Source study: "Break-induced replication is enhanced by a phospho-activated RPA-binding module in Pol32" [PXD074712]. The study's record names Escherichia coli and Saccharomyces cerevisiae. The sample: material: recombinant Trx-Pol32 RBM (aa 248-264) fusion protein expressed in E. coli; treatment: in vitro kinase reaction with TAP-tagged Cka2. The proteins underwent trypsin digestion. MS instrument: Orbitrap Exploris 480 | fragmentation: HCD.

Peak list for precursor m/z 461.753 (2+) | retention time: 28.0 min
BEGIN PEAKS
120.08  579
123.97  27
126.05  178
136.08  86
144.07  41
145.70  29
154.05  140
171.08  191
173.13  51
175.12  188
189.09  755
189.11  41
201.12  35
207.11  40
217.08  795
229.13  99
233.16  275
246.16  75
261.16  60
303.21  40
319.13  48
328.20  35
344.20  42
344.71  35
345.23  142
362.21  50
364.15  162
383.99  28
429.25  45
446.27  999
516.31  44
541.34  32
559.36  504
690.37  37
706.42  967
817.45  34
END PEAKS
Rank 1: SEFITVAR
Confidence in the match: probable, 90%
Other candidates: n/a
Mods: none
Formula: C41H67N11O13
Share of listed intensity explained: 86%
Backbone bonds with an ion: 6 of 7
Neutral mass: 921.491 Da
Assigned peaks:
120.08 imm F
173.13 internal TV-CO
175.12 y1
189.09 a2
201.12 internal TV
217.08 b2
229.13 y2-NH3
233.16 internal FI-CO
246.16 y2
261.16 internal FI
328.20 y3-NH3
344.20 internal FIT-H2O
344.71 y6-H2O++
345.23 y3
362.21 internal FIT
364.15 b3
429.25 y4-NH3
446.27 y4
541.34 y5-H2O
559.36 y5
706.42 y6
817.45 y7-H2O